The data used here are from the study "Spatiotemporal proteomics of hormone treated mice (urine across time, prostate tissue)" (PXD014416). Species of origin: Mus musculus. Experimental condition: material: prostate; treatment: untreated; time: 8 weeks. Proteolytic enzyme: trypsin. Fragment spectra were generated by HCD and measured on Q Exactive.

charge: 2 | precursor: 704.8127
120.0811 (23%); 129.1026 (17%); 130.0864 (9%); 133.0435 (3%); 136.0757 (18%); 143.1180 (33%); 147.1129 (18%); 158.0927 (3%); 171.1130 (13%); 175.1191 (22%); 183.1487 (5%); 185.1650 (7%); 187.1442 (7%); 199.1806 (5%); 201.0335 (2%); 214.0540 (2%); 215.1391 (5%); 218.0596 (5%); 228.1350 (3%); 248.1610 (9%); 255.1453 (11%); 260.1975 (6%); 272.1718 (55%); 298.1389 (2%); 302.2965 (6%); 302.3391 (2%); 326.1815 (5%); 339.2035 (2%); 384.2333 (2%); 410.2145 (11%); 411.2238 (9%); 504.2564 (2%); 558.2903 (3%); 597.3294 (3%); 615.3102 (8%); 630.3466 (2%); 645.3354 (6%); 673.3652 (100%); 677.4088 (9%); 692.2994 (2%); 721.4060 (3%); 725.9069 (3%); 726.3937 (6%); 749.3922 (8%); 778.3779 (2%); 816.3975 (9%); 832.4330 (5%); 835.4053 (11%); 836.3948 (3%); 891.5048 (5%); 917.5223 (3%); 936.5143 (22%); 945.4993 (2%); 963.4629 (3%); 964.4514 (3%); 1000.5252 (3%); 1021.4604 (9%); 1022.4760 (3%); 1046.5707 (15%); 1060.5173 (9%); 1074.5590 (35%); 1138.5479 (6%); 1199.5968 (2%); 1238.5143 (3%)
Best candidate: GIGC[Carbamidomethyl]GEGYGFYTK
Estimated probability: 0.99
Theoretical neutral mass: 1407.6129 Da | Intensity explained: 31% | Bonds covered: 11 of 12 | Precursor neutral mass: 1407.611 Da
Marked peaks: 147.1129 y1; 248.1610 y2; 411.2238 y3; 558.2903 y4; 615.3102 y5; 778.3779 y6; 835.4053 y7; 964.4514 y8; 1021.4604 y9; 1238.5143 y11; 171.1130 b2; 228.1350 b3; 129.1026 y1-H2O; 130.0864 y1-NH3; 143.1180 a2; 120.0811 immonium F; 133.0435 immonium C(cam); 136.0757 immonium Y